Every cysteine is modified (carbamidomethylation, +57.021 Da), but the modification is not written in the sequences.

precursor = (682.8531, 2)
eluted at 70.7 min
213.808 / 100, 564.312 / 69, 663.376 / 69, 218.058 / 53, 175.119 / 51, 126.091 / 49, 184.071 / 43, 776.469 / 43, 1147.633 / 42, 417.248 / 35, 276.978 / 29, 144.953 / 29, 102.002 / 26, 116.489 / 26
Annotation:
126.09 immonium K(ac)-NH3
175.12 y_1
218.06 b_2
417.25 y_3
564.31 y_4
663.38 y_5
776.47 y_6
1147.63 y_10
Assignment: GCGSGK[Acetyl]LVFLER [confident]
PTMs: acetylation on K6; Formula: C59H97N17O18S; Calculated monoisotopic mass: 1363.6918 Da; Precursor mass error: -0.1 ppm; Explained intensity: 62%; Bonds covered: 6 of 11; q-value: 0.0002; Taxon: Mus musculus; Measured neutral mass: 1363.692 Da; Order not shown by the fragments: G1-C2, G3-K6, L10-E11

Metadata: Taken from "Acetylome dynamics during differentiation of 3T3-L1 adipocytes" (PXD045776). The sample derives from Mus musculus. Recorded for this sample: strain: 3T3-L1; material: differentiating adipocyte cells; extract: acetyl-lysine peptide immunoaffinity enrichment. The protease used was trypsin. Source instrument: Q Exactive HF.